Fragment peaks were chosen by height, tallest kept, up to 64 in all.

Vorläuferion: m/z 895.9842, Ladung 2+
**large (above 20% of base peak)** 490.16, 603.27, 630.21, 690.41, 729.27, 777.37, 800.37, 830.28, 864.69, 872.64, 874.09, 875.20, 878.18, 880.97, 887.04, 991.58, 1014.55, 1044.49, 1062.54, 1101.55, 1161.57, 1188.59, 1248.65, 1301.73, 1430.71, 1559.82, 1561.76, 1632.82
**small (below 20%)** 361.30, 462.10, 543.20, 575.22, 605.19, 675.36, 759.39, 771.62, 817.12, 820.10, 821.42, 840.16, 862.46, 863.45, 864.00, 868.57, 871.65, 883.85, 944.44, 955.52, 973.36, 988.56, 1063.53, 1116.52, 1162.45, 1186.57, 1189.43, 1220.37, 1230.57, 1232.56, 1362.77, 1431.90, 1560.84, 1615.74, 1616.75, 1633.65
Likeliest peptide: [TMT6plex]-MELSSLTAVSPVDGR
Est. probability: 0.99
Modifications: a TMT 6/10/11-plex tag on the N-terminus | Chemical formula: C73[13C]4H132N19[15N]O26S | Calculated monoisotopic mass: 1789.9447 Da | Precursor mass error: +5.1 ppm | Explained intensity: 60% | Backbone bonds with an ion: 10 of 14 | Measured neutral mass: 1789.954 Da | Residues whose order the peaks leave open: L6-T7, P11-D13, G14-R15
Assigned peaks: b1 at 361.30; a2 at 462.10; b2 at 490.16; y5 at 543.20; a3 at 575.22; b3 at 603.27; y6 at 630.21; b4 at 690.41; y7 at 729.27; b5-H2O at 759.39; b5 at 777.37; y8 at 800.37; a6 at 862.46; parent-H2O^2 at 887.04; b7 at 991.58; y10 at 1014.55; b8-H2O at 1044.49; b8 at 1062.54; b8+i at 1063.53; y11 at 1101.55; b9 at 1161.57; b9+i at 1162.45; y12 at 1188.59; y12+i at 1189.43; b10-H2O at 1230.57; b10 at 1248.65; y13 at 1301.73; y14 at 1430.71; y14+i at 1431.90; b13 at 1559.82; b13+i at 1560.84

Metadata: The biological source of the sample is Escherichia coli. The sample: strain: DH5-alpha; material: cell lysate digest; medium: LB broth. Digestion enzyme: trypsin. Fragmentation: CID; instrument: Orbitrap Fusion. Fragment m/z values are accurate only to about 0.5.